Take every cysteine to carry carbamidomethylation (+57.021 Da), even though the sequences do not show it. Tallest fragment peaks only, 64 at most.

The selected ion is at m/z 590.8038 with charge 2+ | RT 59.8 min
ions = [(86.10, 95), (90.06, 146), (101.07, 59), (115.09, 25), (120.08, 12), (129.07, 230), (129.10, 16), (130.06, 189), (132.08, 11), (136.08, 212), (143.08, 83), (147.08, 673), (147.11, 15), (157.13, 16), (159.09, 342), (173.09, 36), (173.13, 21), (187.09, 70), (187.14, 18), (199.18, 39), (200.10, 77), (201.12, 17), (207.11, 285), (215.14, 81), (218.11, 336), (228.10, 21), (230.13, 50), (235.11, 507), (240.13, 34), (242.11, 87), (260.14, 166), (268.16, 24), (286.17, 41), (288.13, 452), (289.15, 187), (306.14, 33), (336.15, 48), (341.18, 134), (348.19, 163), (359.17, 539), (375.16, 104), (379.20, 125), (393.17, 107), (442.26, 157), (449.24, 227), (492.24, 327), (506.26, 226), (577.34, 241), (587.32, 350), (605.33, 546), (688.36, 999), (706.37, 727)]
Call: YALTGVTWAAGA
How sure: almost certain, 99%
Calculated mass: 1179.5924 Da
Error: +0.5 ppm
Backbone bonds with an ion: 9 of 11
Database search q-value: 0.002
Peptide ends: one end was not made by the enzyme
Identified fragments: y1 = 90.06, y2 = 147.08, y3 = 218.11, b2 = 235.11, b3 = 348.19, b4 = 449.24, b5 = 506.26, b6 = 605.33, b7 = 706.37, y2-H2O = 129.07, y3-H2O = 200.10, b6-H2O = 587.32, b7-H2O = 688.36, a2 = 207.11, internal AA-CO = 115.09, internal AA = 143.08, internal VT-CO = 173.13, internal LT-CO = 187.14, internal VT = 201.12, internal LT = 215.14, internal TW-CO = 260.14, internal ALT-H2O = 268.16, internal ALT = 286.17, internal TW = 288.13, internal TWA = 359.17, immonium L/I = 86.10, immonium Y = 136.08, immonium W = 159.09

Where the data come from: The biological material was derived from Solanum tuberosum. Digestion protease: trypsin. The peptides were measured on Q Exactive.